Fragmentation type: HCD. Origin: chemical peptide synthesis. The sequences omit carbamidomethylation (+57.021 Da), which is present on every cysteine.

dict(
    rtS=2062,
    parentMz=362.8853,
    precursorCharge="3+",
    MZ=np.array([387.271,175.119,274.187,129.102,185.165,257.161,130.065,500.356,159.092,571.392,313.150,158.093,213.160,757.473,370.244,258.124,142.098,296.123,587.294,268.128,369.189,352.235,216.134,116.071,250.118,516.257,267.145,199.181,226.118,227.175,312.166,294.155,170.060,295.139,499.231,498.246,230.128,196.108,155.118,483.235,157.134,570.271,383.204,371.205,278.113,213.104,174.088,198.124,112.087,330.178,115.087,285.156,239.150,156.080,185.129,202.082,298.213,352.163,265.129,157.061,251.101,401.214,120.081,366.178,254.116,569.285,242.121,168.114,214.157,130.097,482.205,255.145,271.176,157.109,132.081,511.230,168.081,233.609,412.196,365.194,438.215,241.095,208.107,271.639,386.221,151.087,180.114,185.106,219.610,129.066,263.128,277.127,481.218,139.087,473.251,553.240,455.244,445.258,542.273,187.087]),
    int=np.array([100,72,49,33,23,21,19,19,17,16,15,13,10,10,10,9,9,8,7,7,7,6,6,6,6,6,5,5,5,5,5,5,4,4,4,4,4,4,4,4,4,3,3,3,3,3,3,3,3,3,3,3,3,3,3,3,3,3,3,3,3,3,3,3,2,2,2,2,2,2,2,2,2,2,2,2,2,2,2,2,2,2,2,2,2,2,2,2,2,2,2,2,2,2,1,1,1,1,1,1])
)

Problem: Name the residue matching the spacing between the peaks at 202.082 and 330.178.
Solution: The gap equals 128.096 and corresponds to lysine (K), which has a residue mass of 128.095.

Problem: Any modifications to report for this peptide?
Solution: The answer is no.

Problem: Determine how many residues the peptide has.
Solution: The peptide is 9 residues long.

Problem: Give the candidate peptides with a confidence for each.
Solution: NSKWAILVR (confidence 0.99)

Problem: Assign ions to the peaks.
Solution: 112.09 is Imm-R-17, 157.11 is y1-18, 157.13 is internal AI-28, 158.09 is y1-17, 159.09 is Imm-W, 174.09 is a2, 175.12 is y1, 185.13 is internal AI, 185.17 is internal LV-28, 198.12 is internal SK-18, 199.18 is internal IL-28, 202.08 is b2, 213.16 is internal LV, 216.13 is internal SK, 227.18 is internal IL, 230.13 is internal WA-28, 250.12 is b4-17^2+, 257.16 is y2-17, 258.12 is internal WA, 274.19 is y2, 298.21 is internal AIL, 312.17 is b3-18, 313.15 is b3-17, 330.18 is b3, 370.24 is y3-17, 371.21 is internal WAI, 386.22 is internal KWA, 387.27 is y3, 473.25 is internal SKWA, 498.25 is b4-18, 499.23 is b4-17, 500.36 is y4, 516.26 is b4, 569.29 is b5-18, 570.27 is b5-17, 571.39 is y5, 587.29 is b5, 757.47 is y6

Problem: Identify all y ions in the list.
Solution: y1, y2, y3, y4, y5 and y6.

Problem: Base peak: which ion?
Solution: Ion: y3. m/z: 387.271. Corresponds to the last 3 residues (LVR), charge 1+.